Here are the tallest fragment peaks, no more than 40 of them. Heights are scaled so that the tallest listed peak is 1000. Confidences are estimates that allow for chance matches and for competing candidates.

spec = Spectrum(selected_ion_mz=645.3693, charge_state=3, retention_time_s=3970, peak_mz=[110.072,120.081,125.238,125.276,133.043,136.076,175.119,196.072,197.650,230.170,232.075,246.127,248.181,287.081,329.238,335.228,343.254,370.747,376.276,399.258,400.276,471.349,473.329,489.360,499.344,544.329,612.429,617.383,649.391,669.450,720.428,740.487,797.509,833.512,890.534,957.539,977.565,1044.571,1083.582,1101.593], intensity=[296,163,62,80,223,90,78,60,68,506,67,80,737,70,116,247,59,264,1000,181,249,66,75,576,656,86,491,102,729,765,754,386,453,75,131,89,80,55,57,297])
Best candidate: [TMT6plex]-VAVIGAGC[Carbamidomethyl]SGLAC[Carbamidomethyl]IK[TMT6plex]
P(correct): 99%
Modified residues: a TMT 6/10/11-plex tag on the N-terminus, carbamidomethylation on C8, carbamidomethylation on C13 and a TMT 6/10/11-plex tag on K15 | Molecular formula: C78[13C]8H150N20[15N]2O23S2 | Theoretical neutral mass: 1933.0895 Da | Explained intensity: 74% | Protein's organism: Gadus morhua | Observed mass: 1933.086 Da
Ions assigned: 376.276 -> y_1+, 669.450 -> b_5+, 720.428 -> y_4+, 649.391 -> y_3+, 499.344 -> b_3+, 489.360 -> y_2+, 230.170 -> whole tag, 612.429 -> b_4+, 797.509 -> b_7+, 740.487 -> b_6+, 1101.593 -> b_10+, 400.276 -> b_2+, 133.043 -> C(cam) immonium, 890.534 -> y_6+, 329.238 -> b_1+, 957.539 -> b_8+, 977.565 -> y_7+, 833.512 -> y_5+, 232.075 -> internal AC[Carbamidomethyl], 471.349 -> a_3+, 1083.582 -> b_10-H2O+, 1044.571 -> b_9+

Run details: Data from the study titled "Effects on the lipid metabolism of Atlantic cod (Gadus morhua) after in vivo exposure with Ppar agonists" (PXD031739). Sample organism: Gadus morhua. Recorded for this sample: material: liver. Cleaved with trypsin. Instrument: Q Exactive, HCD.